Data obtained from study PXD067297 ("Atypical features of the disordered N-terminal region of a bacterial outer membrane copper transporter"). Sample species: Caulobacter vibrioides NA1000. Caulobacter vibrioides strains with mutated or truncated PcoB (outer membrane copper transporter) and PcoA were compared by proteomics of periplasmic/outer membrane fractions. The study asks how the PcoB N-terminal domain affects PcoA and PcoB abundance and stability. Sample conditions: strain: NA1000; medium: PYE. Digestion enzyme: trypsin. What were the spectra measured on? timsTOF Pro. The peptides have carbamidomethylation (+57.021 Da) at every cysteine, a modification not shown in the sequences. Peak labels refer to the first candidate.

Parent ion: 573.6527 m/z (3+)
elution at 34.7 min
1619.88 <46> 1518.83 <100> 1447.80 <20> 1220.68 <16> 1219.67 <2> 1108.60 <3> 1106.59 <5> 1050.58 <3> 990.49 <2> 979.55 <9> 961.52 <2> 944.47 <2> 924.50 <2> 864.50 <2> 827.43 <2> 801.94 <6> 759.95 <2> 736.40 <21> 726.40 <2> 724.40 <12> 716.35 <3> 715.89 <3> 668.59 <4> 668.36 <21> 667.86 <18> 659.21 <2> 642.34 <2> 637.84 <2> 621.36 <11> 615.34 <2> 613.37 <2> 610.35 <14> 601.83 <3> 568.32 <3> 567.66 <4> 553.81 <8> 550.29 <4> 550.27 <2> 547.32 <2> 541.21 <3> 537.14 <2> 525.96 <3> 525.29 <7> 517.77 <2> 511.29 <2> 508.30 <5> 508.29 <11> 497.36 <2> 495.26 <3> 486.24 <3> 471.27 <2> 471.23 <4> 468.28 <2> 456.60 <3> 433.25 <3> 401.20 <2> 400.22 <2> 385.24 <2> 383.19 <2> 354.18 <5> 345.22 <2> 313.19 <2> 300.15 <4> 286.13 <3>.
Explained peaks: y3+ +VAR = 345.22 | y4+ +Y = 508.29 | y5+ +I = 621.36 | y6+ +D = 736.40 | y7+ +K = 864.50 | y9++ +AN = 525.29 | y10+ +G = 1106.59 | y10++ = 553.81 | y11+ +L = 1219.67 | y11++ = 610.35 | y12++ +D = 667.86 | y13+ +L = 1447.80 | y13++ = 724.40 | y14+ +A = 1518.83 | y15+ +T = 1619.88 | b4+ = 385.24 | y8-NH3+ = 961.52 | y11-NH3++ = 601.83 | y13-NH3++ = 715.89 | y15-NH3++ = 801.94 | parent-H2O+++ = 567.66 | y12++ 13C = 668.36
Leading candidate: VTALDLGANKDIYVAR (0.99)
PTMs: none
Explained intensity: 72%
Cleavages seen: 12 of 15